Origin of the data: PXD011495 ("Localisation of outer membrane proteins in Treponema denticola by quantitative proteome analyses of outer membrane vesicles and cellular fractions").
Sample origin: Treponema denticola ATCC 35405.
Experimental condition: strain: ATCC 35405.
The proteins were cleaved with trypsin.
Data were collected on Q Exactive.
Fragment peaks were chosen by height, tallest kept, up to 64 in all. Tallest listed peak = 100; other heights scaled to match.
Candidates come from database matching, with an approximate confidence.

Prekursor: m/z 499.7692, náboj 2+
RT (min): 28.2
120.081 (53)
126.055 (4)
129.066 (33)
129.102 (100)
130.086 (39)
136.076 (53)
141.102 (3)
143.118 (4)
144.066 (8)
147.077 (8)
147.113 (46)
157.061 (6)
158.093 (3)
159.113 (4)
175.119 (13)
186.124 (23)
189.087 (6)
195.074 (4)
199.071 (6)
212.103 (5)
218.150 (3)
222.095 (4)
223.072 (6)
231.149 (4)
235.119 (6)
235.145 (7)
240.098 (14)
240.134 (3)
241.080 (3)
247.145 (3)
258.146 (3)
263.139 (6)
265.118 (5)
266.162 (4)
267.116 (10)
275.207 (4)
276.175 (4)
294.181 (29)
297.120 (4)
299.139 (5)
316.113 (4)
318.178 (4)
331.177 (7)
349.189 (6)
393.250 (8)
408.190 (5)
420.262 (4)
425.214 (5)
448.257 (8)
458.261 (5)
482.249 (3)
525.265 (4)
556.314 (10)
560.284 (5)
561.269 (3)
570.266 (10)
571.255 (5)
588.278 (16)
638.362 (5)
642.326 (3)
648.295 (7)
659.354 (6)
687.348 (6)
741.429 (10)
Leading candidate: EQGKYVFK (0.99)
Formula: C47H71N11O13
Theoretical neutral mass: 997.5233 Da
Precursor error: +0.6 ppm
Bonds covered: 5 of 7
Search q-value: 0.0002
Protein match: Large ribosomal subunit protein uL23 (rplW, Q73PN0)
Observed mass: 997.524 Da
Fragment ions:
120.081 (53) [imm F]
126.055 (4) [unknown]
129.066 (33) [unknown]
129.102 (100) [y1-H2O+]
130.086 (39) [y1-NH3+]
136.076 (53) [imm Y]
141.102 (3) [unknown]
143.118 (4) [unknown]
144.066 (8) [unknown]
147.077 (8) [unknown]
147.113 (46) [y1+]
157.061 (6) [unknown]
158.093 (3) [unknown]
159.113 (4) [unknown]
175.119 (13) [unknown]
186.124 (23) [int GK]
189.087 (6) [unknown]
195.074 (4) [unknown]
199.071 (6) [unknown]
212.103 (5) [unknown]
218.150 (3) [unknown]
222.095 (4) [unknown]
223.072 (6) [unknown]
231.149 (4) [unknown]
235.119 (6) [unknown]
235.145 (7) [int YV-CO]
240.098 (14) [b2-H2O+]
240.134 (3) [unknown]
241.080 (3) [b2-NH3+]
247.145 (3) [int VF]
258.146 (3) [unknown]
263.139 (6) [int YV]
265.118 (5) [unknown]
266.162 (4) [unknown]
267.116 (10) [unknown]
275.207 (4) [unknown]
276.175 (4) [unknown]
294.181 (29) [y2+]
297.120 (4) [b3-H2O+]
299.139 (5) [unknown]
316.113 (4) [unknown]
318.178 (4) [unknown]
331.177 (7) [unknown]
349.189 (6) [int GKY]
393.250 (8) [y3+]
408.190 (5) [unknown]
420.262 (4) [unknown]
425.214 (5) [b4-H2O+]
448.257 (8) [int GKYV]
458.261 (5) [unknown]
482.249 (3) [unknown]
525.265 (4) [unknown]
556.314 (10) [y4+]
560.284 (5) [unknown]
561.269 (3) [unknown]
570.266 (10) [unknown]
571.255 (5) [unknown]
588.278 (16) [b5-H2O+]
638.362 (5) [unknown]
642.326 (3) [unknown]
648.295 (7) [unknown]
659.354 (6) [unknown]
687.348 (6) [b6-H2O+]
741.429 (10) [y6+]